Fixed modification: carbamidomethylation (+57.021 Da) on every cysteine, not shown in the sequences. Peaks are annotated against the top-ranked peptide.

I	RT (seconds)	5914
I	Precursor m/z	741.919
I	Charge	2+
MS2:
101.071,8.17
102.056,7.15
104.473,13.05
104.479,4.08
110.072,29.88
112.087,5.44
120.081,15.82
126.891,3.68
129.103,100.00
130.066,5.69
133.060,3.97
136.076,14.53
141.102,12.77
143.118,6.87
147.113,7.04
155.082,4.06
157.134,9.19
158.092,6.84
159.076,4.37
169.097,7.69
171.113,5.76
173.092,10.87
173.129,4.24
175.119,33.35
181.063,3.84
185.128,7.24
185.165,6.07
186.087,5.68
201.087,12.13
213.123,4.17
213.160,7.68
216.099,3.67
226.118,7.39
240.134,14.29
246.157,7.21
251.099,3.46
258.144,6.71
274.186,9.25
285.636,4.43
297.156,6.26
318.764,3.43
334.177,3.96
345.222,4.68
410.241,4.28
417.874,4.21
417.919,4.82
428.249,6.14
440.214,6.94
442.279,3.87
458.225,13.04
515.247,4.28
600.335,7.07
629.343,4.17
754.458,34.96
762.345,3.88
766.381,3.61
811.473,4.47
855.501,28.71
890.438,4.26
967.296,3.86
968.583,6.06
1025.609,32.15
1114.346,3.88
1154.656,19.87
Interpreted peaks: y1 175.119, y2 246.157, y3 345.222, y7 754.458, y8 855.501, y8++ 428.249, y9 968.583, y10 1025.609, y11 1154.656, b2 201.087, b4 458.225, b5 515.247, y1-NH3 158.092, b4-H2O 440.214, a2 173.092, int PQA 297.156, int PQAL 410.241, Imm-Q 101.071, Imm-E 102.056, Imm-R-NH3 112.087
Candidates, best first:
1. AEKEGITPQALVAR, probability 0.99
Mods: none
Calculated mass: 1481.8202 Da
Share of listed intensity explained: 40%
Protein: Methionine--tRNA ligase (metG, Q7WP45)
Location: 60-73
Observed mass: 1481.823 Da
Order not fixed by the main ion series: A1-E2, P8-L11

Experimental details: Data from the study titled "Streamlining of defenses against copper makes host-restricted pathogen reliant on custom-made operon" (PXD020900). The sample was sourced from Bordetella bronchiseptica. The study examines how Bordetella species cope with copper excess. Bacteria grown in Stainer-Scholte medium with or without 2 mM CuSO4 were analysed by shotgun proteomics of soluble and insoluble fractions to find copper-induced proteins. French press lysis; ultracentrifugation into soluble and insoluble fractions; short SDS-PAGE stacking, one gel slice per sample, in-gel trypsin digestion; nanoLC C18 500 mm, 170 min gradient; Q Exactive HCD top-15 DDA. Experimental condition: material: cells; medium: Stainer-Scholte medium. Proteins were cut into peptides with trypsin. MS used: Q Exactive.